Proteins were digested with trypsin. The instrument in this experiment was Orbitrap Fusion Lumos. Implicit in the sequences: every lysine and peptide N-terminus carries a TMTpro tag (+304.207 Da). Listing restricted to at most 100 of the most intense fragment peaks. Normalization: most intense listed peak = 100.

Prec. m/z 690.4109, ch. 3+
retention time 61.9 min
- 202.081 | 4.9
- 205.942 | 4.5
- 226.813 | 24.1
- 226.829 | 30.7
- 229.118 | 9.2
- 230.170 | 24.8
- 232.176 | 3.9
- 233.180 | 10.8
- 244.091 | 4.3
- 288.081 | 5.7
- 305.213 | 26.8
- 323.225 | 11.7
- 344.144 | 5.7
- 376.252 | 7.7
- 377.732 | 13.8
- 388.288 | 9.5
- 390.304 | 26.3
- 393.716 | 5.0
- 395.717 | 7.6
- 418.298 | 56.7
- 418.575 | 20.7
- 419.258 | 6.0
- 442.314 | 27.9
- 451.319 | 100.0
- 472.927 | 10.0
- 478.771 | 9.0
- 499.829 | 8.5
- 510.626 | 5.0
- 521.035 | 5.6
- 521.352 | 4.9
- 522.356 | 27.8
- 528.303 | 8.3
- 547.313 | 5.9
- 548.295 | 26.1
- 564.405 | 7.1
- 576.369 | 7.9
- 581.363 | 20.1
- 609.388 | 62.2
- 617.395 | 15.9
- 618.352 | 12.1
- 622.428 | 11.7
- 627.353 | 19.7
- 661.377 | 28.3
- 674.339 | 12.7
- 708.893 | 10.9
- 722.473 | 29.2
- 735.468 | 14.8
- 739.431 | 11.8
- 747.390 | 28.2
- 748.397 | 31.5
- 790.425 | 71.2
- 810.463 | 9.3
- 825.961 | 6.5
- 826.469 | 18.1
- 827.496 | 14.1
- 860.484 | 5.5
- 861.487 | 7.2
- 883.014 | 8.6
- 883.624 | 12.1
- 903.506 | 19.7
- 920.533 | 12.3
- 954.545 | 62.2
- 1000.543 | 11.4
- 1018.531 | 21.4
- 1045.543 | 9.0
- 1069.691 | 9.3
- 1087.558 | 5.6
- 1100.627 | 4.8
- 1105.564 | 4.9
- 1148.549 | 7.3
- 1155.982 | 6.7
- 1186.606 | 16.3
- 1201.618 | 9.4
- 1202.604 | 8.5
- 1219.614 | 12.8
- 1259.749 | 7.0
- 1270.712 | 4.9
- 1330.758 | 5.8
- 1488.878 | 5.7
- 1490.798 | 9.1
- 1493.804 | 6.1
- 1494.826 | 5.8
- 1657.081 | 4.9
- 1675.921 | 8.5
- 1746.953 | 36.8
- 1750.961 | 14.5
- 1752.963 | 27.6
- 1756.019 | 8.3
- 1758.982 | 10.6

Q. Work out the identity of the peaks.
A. 451.319 -> y1; 883.624 -> y2; 442.314 -> y2^2+; 499.829 -> y3^2+; 1069.691 -> y4; 1259.749 -> y5; 1488.878 -> y8; 826.469 -> y9^2+; 418.298 -> b1; 581.363 -> b2; 739.431 -> b4; 810.463 -> b5; 1000.543 -> b6; 1186.606 -> b8; 390.304 -> a1; 305.213 -> tag ion

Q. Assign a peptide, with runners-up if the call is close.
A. IYGTAW(+3.99)ADKK
Match probability: 90%

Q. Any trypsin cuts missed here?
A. The chain stayed uncut after K9, which makes 1.

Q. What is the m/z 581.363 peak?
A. m/z 581.363: b2, the first 2 residues (IY), charge 1+.